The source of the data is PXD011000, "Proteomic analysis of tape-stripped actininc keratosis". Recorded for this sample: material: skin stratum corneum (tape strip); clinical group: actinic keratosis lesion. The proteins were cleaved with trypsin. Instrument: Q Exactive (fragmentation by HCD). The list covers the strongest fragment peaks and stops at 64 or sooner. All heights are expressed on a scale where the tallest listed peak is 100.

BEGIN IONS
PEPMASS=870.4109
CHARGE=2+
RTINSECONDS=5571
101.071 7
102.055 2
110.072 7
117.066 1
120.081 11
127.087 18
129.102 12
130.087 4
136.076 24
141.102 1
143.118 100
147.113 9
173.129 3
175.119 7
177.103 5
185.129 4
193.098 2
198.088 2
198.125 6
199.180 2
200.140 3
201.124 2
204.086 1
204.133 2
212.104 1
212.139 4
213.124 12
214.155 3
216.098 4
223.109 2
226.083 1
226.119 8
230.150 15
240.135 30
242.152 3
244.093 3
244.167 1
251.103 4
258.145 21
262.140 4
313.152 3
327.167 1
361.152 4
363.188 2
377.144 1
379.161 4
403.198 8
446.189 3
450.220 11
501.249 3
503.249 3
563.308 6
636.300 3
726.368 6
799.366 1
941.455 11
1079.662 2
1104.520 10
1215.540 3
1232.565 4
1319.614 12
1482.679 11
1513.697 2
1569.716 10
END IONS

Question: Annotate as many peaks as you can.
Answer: 147.113 -> y1+ | 262.140 -> y2+ | 363.188 -> y3+ | 450.220 -> y4+ | 563.308 -> y5+ | 726.368 -> y6+ | 941.455 -> y8+ | 1104.520 -> y9+ | 1319.614 -> y11+ | 1482.679 -> y12+ | 1569.716 -> y13+ | 258.145 -> b2+ | 636.300 -> b5+ | 799.366 -> b6+ | 129.102 -> y1-H2O+ | 130.087 -> y1-NH3+ | 240.135 -> b2-H2O+ | 403.198 -> b3-H2O+ | 143.118 -> a1+ | 230.150 -> a2+ | 173.129 -> LS-CO internal | 198.088 -> SQ-H2O internal | 201.124 -> LS internal | 216.098 -> SQ internal | 223.109 -> SY-CO internal | 251.103 -> SY internal | 361.152 -> YSQ-H2O internal | 379.161 -> YSQ internal | 101.071 -> Imm-Q | 136.076 -> Imm-Y

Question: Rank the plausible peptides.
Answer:
1) (cam)-ISYSQYSQYLSTDK - 85%

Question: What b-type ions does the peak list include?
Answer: b2, b5 and b6.